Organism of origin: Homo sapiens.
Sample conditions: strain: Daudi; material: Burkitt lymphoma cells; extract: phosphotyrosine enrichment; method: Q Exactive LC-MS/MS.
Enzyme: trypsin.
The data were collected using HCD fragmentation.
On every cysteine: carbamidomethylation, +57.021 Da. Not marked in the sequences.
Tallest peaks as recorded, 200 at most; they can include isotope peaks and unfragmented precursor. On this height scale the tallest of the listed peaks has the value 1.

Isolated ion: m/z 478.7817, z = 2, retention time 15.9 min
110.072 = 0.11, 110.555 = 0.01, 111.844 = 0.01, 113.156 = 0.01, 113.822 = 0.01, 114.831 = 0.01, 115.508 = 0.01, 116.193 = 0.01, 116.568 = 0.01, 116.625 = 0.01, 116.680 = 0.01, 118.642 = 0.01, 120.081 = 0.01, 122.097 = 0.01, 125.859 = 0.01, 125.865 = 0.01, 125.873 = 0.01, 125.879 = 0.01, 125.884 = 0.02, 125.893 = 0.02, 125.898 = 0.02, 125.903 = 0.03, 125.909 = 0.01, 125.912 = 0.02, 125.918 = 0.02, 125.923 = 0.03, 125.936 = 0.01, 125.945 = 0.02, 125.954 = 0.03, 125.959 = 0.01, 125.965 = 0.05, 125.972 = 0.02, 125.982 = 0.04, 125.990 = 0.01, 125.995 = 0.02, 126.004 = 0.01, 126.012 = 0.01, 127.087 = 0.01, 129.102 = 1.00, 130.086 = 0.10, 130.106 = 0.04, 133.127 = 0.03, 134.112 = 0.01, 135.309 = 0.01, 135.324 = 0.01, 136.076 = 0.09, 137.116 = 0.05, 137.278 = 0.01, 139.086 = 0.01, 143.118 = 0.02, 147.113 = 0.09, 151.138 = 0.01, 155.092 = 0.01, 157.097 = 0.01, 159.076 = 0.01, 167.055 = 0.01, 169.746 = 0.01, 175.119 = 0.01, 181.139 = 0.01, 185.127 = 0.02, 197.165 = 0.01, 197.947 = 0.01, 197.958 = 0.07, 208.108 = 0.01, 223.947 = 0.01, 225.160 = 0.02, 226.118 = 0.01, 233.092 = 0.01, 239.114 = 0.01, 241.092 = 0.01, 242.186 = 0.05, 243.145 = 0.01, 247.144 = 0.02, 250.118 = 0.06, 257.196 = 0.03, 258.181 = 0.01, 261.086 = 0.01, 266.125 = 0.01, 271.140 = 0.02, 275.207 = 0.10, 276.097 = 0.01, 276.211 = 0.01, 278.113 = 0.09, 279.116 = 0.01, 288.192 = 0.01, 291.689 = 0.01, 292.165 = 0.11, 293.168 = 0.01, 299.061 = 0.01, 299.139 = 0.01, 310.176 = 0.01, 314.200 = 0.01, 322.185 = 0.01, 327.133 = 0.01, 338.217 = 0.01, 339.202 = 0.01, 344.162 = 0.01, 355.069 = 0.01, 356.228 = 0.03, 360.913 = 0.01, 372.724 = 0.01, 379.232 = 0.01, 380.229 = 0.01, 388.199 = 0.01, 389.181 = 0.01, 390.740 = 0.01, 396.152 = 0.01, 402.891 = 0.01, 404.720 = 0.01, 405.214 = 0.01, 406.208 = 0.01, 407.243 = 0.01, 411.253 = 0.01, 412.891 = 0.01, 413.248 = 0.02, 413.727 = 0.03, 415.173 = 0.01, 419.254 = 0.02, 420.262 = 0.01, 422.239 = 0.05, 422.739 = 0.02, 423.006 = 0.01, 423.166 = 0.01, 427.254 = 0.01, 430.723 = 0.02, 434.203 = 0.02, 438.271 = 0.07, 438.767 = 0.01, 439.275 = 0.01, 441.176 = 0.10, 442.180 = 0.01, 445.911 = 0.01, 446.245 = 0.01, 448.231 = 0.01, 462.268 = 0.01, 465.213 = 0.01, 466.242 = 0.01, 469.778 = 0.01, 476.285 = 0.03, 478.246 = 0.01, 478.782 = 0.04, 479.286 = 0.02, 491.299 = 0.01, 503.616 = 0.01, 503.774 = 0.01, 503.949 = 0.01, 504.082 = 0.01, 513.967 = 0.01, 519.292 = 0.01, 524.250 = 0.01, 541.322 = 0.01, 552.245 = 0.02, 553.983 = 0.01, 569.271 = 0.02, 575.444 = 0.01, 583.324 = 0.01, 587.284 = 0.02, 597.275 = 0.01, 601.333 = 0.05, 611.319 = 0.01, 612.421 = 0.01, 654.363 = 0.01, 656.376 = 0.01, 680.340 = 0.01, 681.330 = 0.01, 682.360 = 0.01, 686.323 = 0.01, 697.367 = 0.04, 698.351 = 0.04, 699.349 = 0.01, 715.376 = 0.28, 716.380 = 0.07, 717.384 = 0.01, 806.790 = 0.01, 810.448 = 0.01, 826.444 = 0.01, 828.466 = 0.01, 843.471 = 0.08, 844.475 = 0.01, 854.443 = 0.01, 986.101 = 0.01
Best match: LKNYYKK - very strong
Modifications: none
Elemental formula: C46H73N11O11
Monoisotopic mass: 955.5491 Da
Share of listed intensity explained: 60%
Cleavages seen: 6 of 6
Taxon: Homo sapiens
Stretches of unproven order: none
Peak labels:
129.102,y1-H2O
130.086,y1-NH3
130.106,y1-H2O M+1
136.076,immonium Y
147.113,y1
225.160,b2-NH3
242.186,b2
257.196,y2-H2O
258.181,y2-NH3
275.207,y2
276.211,y2 M+1
338.217,b3-H2O
339.202,b3-NH3
356.228,b3
406.208,internal KNY
413.727,y6-NH3^2
420.262,y3-H2O
422.239,y6^2
422.739,y6^2 M+1
438.271,y3
439.275,y3 M+1
441.176,internal NYY
442.180,internal NYY M+1
469.778,prec-H2O^2
478.782,prec^2
479.286,prec^2 M+1
491.299,a4
519.292,b4
569.271,internal KNYY
583.324,y4-H2O
601.333,y4
654.363,a5
682.360,b5
698.351,y5-NH3
699.349,y5-NH3 M+1
715.376,y5
716.380,y5 M+1
717.384,y5 M+2
810.448,b6
826.444,y6-NH3
843.471,y6
844.475,y6 M+1